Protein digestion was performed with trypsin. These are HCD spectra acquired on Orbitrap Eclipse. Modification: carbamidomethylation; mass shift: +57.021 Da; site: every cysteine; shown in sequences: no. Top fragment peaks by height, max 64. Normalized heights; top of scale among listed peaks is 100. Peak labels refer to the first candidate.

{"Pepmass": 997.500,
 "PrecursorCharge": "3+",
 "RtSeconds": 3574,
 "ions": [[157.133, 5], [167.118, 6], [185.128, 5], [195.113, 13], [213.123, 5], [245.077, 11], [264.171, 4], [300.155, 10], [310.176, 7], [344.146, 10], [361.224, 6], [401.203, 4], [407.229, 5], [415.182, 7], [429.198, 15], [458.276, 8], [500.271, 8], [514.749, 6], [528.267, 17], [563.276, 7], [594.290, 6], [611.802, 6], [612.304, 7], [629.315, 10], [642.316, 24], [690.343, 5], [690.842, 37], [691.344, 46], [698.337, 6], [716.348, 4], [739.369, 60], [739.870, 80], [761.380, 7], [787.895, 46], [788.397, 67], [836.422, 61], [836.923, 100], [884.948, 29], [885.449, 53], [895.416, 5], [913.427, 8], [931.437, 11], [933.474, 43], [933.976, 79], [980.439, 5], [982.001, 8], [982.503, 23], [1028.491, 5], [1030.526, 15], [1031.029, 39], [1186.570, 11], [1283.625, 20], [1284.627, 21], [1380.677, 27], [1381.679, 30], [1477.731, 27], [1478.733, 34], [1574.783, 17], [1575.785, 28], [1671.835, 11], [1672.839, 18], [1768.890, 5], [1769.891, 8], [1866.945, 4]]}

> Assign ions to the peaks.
[(157.133, "a2"), (167.118, "b2-H2O"), (185.128, "b2"), (195.113, "internal PP"), (245.077, "internal DE"), (300.155, "b3"), (344.146, "internal DEV"), (401.203, "a4"), (415.182, "internal PEST"), (429.198, "b4"), (500.271, "a5"), (528.267, "b5"), (594.290, "internal PPAQEA"), (629.315, "b6"), (642.316, "y12(2+)"), (690.343, "y6"), (690.842, "y13(2+)"), (691.344, "y13(2+) isotope"), (698.337, "b7-H2O"), (716.348, "b7"), (739.369, "y14(2+)"), (739.870, "y14(2+) isotope"), (761.380, "y7"), (787.895, "y15(2+)"), (788.397, "y15(2+) isotope"), (836.422, "y16(2+)"), (836.923, "y16(2+) isotope"), (884.948, "y17(2+)"), (885.449, "y17(2+) isotope"), (913.427, "b9-H2O"), (931.437, "b9"), (933.474, "y18(2+)"), (933.976, "y18(2+) isotope"), (982.001, "y19(2+)"), (1028.491, "b10"), (1030.526, "y20(2+)"), (1186.570, "y11"), (1283.625, "y12"), (1284.627, "y12 isotope"), (1380.677, "y13"), (1381.679, "y13 isotope"), (1477.731, "y14"), (1478.733, "y14 isotope"), (1574.783, "y15"), (1575.785, "y15 isotope"), (1671.835, "y16"), (1672.839, "y16 isotope"), (1768.890, "y17"), (1769.891, "y17 isotope")]

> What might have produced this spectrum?
ALDEVTSSQPPPPPPPPPPAQEAPESTTR, confident, 99%

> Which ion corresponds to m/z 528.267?
For m/z 528.267, the assignment is b5: the first 5 residues (ALDEV), charge 1+.